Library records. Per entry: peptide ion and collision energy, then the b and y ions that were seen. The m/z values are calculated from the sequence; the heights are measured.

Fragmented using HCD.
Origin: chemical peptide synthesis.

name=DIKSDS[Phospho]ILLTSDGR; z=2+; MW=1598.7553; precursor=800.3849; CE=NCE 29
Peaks
• 1243.557(54) "y_11"
• 1156.525(19) "y_10"
• 1065.523(11) "b_9"
• 1041.498(16) "y_9"
• 874.499(36) "y_8"
• 761.415(82) "y_7"
• 742.871(53) "y_13²⁺"
• 686.329(82) "y_12²⁺"
• 648.331(84) "y_6"
• 559.272(28) "b_5"
• 535.247(82) "y_5"
• 444.245(8) "b_4"
• 434.199(36) "y_4"
• 357.213(9) "b_3"
• 232.140(100) "y_2"
• 175.119(12) "y_1"

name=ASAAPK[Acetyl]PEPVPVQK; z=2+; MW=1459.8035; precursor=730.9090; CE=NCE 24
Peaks
• 1231.704(2) "y_11"
• 1186.647(2) "b_12"
• 1160.667(40) "y_10"
• 1063.615(2) "y_9"
• 990.525(9) "b_10"
• 893.509(36) "y_8"
• 794.404(2) "b_8"
• 667.414(4) "y_6"
• 651.874(2) "y_12²⁺"
• 616.356(23) "y_11²⁺"
• 580.837(100) "y_10²⁺"
• 568.309(10) "b_6"
• 471.293(18) "y_4"
• 301.151(15) "b_4"
• 275.171(2) "y_2"
• 230.114(10) "b_3"
• 147.113(2) "y_1"

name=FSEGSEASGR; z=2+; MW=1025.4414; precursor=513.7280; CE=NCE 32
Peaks
• 879.380(72) "y_9"
• 792.348(79) "y_8"
• 663.306(100) "y_7"
• 606.284(24) "y_6"
• 519.252(22) "y_5"
• 390.210(37) "y_4"
• 319.172(19) "y_3"
• 235.108(23) "b_2"
• 175.119(33) "y_1"

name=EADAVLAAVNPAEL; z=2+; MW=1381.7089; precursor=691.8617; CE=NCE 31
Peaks
• 954.489(14) "b_10"
• 897.504(4) "y_9"
• 840.446(20) "b_9"
• 784.420(4) "y_8"
• 741.378(40) "b_8"
• 713.383(9) "y_7"
• 670.341(30) "b_7"
• 642.346(9) "y_6"
• 599.304(20) "b_6"
• 543.277(33) "y_5"
• 486.219(35) "b_5"
• 429.234(100) "y_4"
• 387.151(37) "b_4"
• 332.182(4) "y_3"
• 316.114(15) "b_3"
• 261.145(15) "y_2"
• 201.087(15) "b_2"
• 132.102(16) "y_1"

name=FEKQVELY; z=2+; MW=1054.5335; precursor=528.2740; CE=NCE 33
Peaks
• 908.472(4) "y_7"
• 874.467(13) "b_7"
• 779.430(15) "y_6"
• 761.383(44) "b_6"
• 651.335(1) "y_5"
• 632.340(21) "b_5"
• 533.272(25) "b_4"
• 405.213(7) "b_3"
• 381.195(10) "b_6²⁺"
• 316.674(2) "b_5²⁺"
• 295.165(34) "y_2"
• 277.118(14) "b_2"
• 182.081(100) "y_1"

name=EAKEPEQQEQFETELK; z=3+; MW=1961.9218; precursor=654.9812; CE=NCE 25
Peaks
• 1151.558(25) "y_9"
• 1069.480(7) "b_9"
• 1023.499(64) "y_8"
• 940.437(10) "b_8"
• 917.447(3) "y_15²⁺"
• 894.457(64) "y_7"
• 881.928(21) "y_14²⁺"
• 817.881(4) "y_13²⁺"
• 812.378(14) "b_7"
• 766.398(100) "y_6"
• 753.360(24) "y_12²⁺"
• 737.328(4) "b_12²⁺"
• 684.320(14) "b_6"
• 640.312(12) "y_10²⁺"
• 619.330(47) "y_5"
• 599.273(15) "b_10²⁺"
• 576.283(15) "y_9²⁺"
• 555.277(3) "b_5"
• 535.243(15) "b_9²⁺"
• 512.253(7) "y_8²⁺"
• 490.287(39) "y_4"
• 470.722(11) "b_8²⁺"
• 458.225(12) "b_4"
• 447.732(11) "y_7²⁺"
• 389.239(12) "y_3"
• 383.703(12) "y_6²⁺"
• 329.182(7) "b_3"
• 260.197(21) "y_2"
• 201.087(5) "b_2"
• 147.113(21) "y_1"

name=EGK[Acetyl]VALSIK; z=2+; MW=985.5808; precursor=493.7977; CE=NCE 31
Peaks
• 857.545(4) "y_8"
• 800.524(5) "y_7"
• 630.419(65) "y_6"
• 531.350(100) "y_5"
• 460.313(24) "y_4"
• 429.276(1) "y_8²⁺"
• 400.766(8) "y_7²⁺"
• 357.177(16) "b_3"
• 347.229(33) "y_3"
• 260.197(11) "y_2"
• 187.071(1) "b_2"
• 147.113(17) "y_1"

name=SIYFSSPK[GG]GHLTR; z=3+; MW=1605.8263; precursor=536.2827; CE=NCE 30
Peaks
• 1096.586(19) "y_9"
• 1009.554(11) "y_8"
• 922.522(32) "y_7"
• 825.469(5) "y_6"
• 703.862(86) "y_11²⁺"
• 622.331(61) "y_10²⁺"
• 583.331(18) "y_5"
• 548.797(78) "y_9²⁺"
• 526.310(4) "y_4"
• 511.255(2) "b_4"
• 505.281(40) "y_8²⁺"
• 461.764(100) "y_7²⁺"
• 413.238(1) "y_6²⁺"
• 389.251(6) "y_3"
• 364.187(11) "b_3"
• 276.167(7) "y_2"
• 201.123(32) "b_2"
• 175.119(6) "y_1"

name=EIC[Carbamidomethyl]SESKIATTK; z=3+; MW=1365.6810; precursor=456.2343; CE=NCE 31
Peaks
• 964.531(5) "y_9"
• 877.499(7) "y_8"
• 748.456(20) "y_7"
• 661.424(6) "y_6"
• 619.326(3) "y_11²⁺"
• 562.784(100) "y_10²⁺"
• 533.329(23) "y_5"
• 482.769(73) "y_9²⁺"
• 439.253(6) "y_8²⁺"
• 420.245(27) "y_4"
• 374.732(20) "y_7²⁺"
• 349.208(14) "y_3"
• 331.216(2) "y_6²⁺"
• 267.168(1) "y_5²⁺"
• 248.160(15) "y_2"
• 243.134(3) "b_2"
• 147.113(17) "y_1"

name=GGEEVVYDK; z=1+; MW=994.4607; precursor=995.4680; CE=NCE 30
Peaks
• 881.425(3) "y_7"
• 849.362(3) "b_8"
• 752.383(6) "y_6"
• 734.336(12) "b_7"
• 623.340(22) "y_5"
• 571.272(35) "b_6"
• 524.271(65) "y_4"
• 472.204(82) "b_5"
• 425.203(100) "y_3"
• 373.135(58) "b_4"
• 262.140(29) "y_2"
• 244.093(21) "b_3"
• 147.113(10) "y_1"
• 115.050(5) "b_2"

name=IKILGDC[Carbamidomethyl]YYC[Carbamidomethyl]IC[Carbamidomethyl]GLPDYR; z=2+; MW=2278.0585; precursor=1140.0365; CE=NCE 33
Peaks
• 1924.803(2) "y_15"
• 1811.719(5) "y_14"
• 1639.670(6) "y_12"
• 1479.640(7) "y_11"
• 1316.576(18) "y_10"
• 1153.513(19) "y_9"
• 1126.560(2) "b_9"
• 1083.495(2) "y_17²⁺"
• 993.482(11) "y_8"
• 963.497(2) "b_8"
• 880.398(22) "y_7"
• 800.433(2) "b_7"
• 720.367(16) "y_6"
• 663.346(5) "y_5"
• 640.403(6) "b_6"
• 550.262(50) "y_4"
• 525.376(2) "b_5"
• 468.354(6) "b_4"
• 453.209(2) "y_3"
• 355.270(37) "b_3"
• 338.182(100) "y_2"
• 242.186(35) "b_2"
• 175.119(11) "y_1"